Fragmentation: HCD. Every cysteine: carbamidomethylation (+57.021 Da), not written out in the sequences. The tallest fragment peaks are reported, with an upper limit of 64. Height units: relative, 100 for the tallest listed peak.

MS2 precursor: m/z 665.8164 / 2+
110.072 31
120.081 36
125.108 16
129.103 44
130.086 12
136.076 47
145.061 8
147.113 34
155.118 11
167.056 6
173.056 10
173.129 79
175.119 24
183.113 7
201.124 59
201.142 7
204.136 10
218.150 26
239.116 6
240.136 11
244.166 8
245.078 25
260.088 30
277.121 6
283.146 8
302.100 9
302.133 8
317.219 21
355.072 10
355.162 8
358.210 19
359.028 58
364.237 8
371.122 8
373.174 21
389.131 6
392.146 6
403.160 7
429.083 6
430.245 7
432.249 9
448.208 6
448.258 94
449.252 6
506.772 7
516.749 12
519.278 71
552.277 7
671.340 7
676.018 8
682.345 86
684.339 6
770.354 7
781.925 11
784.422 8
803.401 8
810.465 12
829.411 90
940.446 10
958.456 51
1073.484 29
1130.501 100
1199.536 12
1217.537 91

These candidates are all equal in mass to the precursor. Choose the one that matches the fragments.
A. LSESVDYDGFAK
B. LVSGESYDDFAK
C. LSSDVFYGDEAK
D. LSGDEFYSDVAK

D.

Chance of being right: 99%
Peak identities: 120.081 immonium F; 129.103 y1-H2O; 130.086 y1-NH3; 136.076 immonium Y; 145.061 int. SG; 147.113 y1; 173.056 int. GD; 173.129 a2; 183.113 b2-H2O; 201.124 b2; 218.150 y2; 240.136 b3-H2O; 245.078 int. DE; 260.088 int. SGD; 277.121 int. EF; 302.100 int. GDE; 302.133 int. SDV; 317.219 y3; 355.162 b4-H2O; 373.174 b4; 389.131 int. SGDE; 392.146 int. DEF; 432.249 y4; 519.278 y5; 682.345 y6; 829.411 y7; 940.446 y8-H2O; 958.456 y8; 1073.484 y9; 1130.501 y10; 1199.536 y11-H2O; 1217.537 y11